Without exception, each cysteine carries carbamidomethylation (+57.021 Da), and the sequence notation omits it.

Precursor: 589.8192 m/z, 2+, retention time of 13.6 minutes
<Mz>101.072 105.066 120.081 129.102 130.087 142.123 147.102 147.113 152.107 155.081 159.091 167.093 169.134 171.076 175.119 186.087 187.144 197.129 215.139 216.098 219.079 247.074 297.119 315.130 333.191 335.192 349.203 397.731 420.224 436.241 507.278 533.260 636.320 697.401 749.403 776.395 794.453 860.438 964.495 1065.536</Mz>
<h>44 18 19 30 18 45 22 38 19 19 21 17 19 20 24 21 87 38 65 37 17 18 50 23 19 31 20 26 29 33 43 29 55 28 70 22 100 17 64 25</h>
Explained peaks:
- y1 +K, 147.11
- y3 +ST, 335.19
- y4 +T, 436.24
- y5 +A, 507.28
- y6 +E, 636.32
- y7 +L, 749.40
- y9 +SQ, 964.50
- y10 +T, 1065.54
- b2 +LT, 215.14
- y1-H2O, 129.10
- y1-NH3, 130.09
- y8-NH3, 860.44
- b2-H2O, 197.13
- a2, 187.14
- int. SQ, 216.10
- imm Q, 101.07
Assignment: LTSQLEATSTK
Conf.: 0.99
Mods: none; Chemical formula: C49H87N13O20; Calculated monoisotopic mass: 1177.6190 Da; Mass error: +4.1 ppm; Bond coverage: 8 of 10; Protein match: Uncharacterized protein (CHLRE_05g239500v5, A0A2K3DT34); Position in protein: 339-349; Taxon: Chlamydomonas reinhardtii; Measured neutral mass: 1177.624 Da; Stretches of unproven order: S3-Q4, S9-T10

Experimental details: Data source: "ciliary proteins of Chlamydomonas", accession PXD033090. Organism of origin: Chlamydomonas reinhardtii. Sample details: strain: 21gr (CC-1690, mt+); genotype: wild type; material: cilia. The proteins were cleaved with trypsin. Instrument = Q Exactive HF; fragmentation = HCD.